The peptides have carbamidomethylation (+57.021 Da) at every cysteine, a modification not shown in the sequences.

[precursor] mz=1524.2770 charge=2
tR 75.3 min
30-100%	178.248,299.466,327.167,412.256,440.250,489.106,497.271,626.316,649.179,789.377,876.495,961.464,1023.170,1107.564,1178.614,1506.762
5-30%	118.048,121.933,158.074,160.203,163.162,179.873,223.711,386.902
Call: [Delta:H(2)C(2)]-VSGGLGEYATPADILAQSLAACALTTIAMR (prob. 40%)
Peak assignments: y8 at 876.495, y10 at 1107.564, y11 at 1178.614, y14 at 1506.762, b4 at 327.167, b5 at 440.250, b6 at 497.271, b7 at 626.316, b8 at 789.377, b10 at 961.464, a5 at 412.256

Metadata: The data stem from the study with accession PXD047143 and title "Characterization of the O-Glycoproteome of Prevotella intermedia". Species of origin: Prevotella intermedia ATCC 25611 = DSM 20706. Sample conditions: strain: ATCC 25611. Digestion protease: trypsin. MS instrument: Orbitrap Fusion Lumos.